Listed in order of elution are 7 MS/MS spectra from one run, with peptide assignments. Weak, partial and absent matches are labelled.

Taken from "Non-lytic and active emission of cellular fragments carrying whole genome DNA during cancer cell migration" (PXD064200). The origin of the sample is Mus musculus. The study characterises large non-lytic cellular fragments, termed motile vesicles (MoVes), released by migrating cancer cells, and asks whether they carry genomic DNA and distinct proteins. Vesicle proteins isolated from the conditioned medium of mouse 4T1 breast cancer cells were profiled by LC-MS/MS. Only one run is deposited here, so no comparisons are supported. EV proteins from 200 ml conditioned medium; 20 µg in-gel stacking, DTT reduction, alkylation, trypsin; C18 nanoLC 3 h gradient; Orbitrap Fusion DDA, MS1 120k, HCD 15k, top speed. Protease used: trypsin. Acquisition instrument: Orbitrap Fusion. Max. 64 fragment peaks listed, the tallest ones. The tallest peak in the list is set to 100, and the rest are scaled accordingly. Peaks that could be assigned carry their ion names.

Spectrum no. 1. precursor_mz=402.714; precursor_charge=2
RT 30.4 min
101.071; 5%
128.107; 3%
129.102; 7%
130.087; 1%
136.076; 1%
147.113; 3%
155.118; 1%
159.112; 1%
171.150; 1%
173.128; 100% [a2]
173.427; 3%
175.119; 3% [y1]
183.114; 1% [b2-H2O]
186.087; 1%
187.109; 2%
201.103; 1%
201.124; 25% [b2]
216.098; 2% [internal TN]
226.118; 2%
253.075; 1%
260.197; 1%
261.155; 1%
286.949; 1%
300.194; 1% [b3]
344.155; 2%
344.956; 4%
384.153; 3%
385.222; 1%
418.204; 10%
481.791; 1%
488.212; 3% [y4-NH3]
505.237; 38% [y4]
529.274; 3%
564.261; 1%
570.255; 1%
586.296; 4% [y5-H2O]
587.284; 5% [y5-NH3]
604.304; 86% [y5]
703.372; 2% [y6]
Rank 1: TVVTNDR (fairly high)
PTMs: none; Chemical formula: C32H57N11O13; From protein: Plasma alpha-L-fucosidase (Fuca2, Q99KR8); Protein's organism: Mus musculus

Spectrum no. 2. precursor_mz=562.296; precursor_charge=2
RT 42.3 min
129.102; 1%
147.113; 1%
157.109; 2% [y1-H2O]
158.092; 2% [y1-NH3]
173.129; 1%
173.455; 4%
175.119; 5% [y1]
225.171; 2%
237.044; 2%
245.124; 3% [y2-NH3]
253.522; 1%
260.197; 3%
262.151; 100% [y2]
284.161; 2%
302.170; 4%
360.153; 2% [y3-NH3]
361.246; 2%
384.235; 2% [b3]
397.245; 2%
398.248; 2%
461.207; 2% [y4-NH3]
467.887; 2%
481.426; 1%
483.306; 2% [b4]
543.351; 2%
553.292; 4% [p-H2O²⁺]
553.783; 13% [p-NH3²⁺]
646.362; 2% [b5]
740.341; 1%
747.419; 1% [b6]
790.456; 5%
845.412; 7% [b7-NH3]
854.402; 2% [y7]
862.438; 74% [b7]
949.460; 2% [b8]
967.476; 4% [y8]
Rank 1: RLNVYTDSR (high)
PTMs: none; Chemical formula: C47H78N16O16

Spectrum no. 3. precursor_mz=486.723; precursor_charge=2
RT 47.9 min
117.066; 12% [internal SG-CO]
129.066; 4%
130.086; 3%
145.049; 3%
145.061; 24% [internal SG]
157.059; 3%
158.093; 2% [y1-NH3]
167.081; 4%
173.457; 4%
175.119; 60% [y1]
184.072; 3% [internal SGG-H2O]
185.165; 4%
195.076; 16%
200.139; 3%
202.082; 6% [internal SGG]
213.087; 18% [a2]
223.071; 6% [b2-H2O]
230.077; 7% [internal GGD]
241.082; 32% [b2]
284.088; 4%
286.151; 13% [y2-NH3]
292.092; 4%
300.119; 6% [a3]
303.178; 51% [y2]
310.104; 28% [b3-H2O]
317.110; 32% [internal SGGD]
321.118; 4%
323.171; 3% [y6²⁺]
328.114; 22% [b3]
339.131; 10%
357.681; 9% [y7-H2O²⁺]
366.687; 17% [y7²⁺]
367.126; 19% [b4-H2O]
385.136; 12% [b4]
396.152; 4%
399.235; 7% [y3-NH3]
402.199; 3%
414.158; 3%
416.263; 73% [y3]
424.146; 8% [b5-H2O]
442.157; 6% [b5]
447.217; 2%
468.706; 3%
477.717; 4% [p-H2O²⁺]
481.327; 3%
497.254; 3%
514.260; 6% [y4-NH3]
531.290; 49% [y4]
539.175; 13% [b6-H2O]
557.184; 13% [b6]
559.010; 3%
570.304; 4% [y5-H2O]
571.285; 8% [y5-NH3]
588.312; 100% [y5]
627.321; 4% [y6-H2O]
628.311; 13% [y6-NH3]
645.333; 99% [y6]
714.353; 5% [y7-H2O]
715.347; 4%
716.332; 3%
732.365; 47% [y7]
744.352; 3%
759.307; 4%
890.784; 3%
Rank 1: (pyro)-QESGGDLQR (high)
PTMs: cyclisation to pyroglutamate on the N-terminus; Chemical formula: C38H61N13O17; From protein: Integrin alpha-3 (Itga3, Q62470); Protein's organism: Mus musculus

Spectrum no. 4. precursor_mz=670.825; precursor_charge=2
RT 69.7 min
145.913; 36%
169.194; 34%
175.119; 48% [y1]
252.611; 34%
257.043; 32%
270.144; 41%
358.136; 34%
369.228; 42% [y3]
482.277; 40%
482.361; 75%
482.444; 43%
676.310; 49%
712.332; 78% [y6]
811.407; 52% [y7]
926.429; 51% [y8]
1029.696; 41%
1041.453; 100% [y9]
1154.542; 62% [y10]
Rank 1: VSLDDVNDNPPR (high)
PTMs: none; Chemical formula: C55H89N17O22; From protein: FAT atypical cadherin 1 (Fat1, A0A1L1SQU7); Protein's organism: Mus musculus

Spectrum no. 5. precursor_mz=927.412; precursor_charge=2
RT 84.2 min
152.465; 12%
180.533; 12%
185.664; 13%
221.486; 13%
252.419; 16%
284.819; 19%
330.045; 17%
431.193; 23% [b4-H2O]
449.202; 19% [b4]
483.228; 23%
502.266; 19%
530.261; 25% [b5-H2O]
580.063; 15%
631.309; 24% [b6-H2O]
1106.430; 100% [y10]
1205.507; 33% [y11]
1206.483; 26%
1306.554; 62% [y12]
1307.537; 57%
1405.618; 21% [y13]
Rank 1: SPYTVTVGQAC(cm)NPAAC(cm)R (fairly high)
PTMs: carboxymethylation on C11 and carboxymethylation on C16; Chemical formula: C76H120N22O28S2; From protein: Filamin-A (Flna, Q8BTM8); Protein's organism: Mus musculus

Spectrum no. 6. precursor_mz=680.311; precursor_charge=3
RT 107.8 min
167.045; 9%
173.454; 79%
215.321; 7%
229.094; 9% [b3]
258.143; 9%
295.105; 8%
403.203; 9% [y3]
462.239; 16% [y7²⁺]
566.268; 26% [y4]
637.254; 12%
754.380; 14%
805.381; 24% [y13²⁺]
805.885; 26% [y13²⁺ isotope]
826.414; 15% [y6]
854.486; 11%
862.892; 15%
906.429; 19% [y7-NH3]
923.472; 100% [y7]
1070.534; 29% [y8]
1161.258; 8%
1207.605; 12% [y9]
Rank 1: GGNSNGALC(cm)HFPFLYNNR (fairly high)
PTMs: carboxymethylation on C9; Chemical formula: C89H127N27O27S; From protein: Fibronectin (Fn1, P11276); Protein's organism: Mus musculus

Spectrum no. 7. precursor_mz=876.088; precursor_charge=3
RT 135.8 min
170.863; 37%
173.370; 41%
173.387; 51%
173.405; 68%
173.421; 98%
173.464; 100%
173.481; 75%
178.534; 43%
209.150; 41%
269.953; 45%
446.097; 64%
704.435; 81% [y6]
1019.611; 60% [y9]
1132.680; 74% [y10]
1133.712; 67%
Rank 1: TFHETLNC(cm)C(cm)GSNALTTLTTTILR (low)